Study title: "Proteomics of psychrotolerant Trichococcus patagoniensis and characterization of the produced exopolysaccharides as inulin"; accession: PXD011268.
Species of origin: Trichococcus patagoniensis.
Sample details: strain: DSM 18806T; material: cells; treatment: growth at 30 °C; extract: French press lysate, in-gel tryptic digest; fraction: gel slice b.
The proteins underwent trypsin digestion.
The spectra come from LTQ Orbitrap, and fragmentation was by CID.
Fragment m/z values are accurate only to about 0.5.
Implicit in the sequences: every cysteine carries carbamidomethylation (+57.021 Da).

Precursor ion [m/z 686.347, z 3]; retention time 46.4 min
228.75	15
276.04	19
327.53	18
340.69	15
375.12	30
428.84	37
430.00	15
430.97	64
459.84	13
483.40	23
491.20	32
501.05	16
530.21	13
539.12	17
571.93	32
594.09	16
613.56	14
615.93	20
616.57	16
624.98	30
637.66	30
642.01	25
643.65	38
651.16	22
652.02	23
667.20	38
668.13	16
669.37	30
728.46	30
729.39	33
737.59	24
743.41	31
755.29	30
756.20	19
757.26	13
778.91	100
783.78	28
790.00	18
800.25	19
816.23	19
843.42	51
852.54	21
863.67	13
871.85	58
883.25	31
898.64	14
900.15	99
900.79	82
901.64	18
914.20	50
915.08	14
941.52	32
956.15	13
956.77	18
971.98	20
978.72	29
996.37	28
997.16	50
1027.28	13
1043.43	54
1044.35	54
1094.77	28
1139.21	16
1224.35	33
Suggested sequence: IDSIAQTWAVISEAGNPER
Chance of being right: 95%
Next best: none close
PTMs: none
Formula: C89H141N25O31
Calculated monoisotopic mass: 2056.0225 Da
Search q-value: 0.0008
Taxon: Trichococcus patagoniensis
Assignments:
571.93: y11²⁺ or y5
643.65: b12²⁺
729.39: b7
743.41: b14²⁺
755.29: y7-NH3
756.20: y7-NH3 isotope
871.85: y16²⁺